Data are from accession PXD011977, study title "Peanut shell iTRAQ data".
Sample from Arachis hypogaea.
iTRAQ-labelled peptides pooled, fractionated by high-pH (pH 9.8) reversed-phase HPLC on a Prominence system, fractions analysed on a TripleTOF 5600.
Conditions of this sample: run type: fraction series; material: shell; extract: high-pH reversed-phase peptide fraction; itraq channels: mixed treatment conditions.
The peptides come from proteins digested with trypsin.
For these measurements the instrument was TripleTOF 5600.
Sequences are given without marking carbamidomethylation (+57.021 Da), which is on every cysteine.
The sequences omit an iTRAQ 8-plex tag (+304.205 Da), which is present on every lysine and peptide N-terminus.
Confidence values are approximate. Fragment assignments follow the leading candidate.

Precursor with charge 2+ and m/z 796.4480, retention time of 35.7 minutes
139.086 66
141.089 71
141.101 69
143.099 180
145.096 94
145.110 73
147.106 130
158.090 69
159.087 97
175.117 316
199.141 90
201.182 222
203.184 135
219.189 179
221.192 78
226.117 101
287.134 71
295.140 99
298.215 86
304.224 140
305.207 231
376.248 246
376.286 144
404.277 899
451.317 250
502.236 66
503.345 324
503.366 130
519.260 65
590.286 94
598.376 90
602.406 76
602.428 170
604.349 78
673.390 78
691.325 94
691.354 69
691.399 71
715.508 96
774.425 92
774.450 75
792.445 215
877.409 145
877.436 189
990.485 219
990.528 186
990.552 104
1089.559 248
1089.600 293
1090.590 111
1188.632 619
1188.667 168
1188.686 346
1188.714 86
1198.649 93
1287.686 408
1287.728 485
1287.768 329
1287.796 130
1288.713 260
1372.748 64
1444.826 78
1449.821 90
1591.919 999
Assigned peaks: [(175.117, "y1 +R"), (590.286, "y5"), (691.325, "y6 +T"), (877.409, "y7 +W"), (990.485, "y8 +L"), (1089.559, "y9 +V"), (1188.632, "y10 +V"), (404.277, "b1 +V"), (503.345, "b2 +V"), (602.406, "b3 +V"), (715.508, "b4 +L"), (158.090, "y1-NH3"), (287.134, "y2-NH3"), (376.286, "a1"), (159.087, "immonium W"), (305.207, "cleaved tag")]
Ranked matches:
#1 VVVLWTANTER (prob. 99%)
Modified residues: only the fixed ones
Elemental formula: C65[13C]7H118N19[15N]O20
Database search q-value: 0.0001
Order taken from the database: A7-E10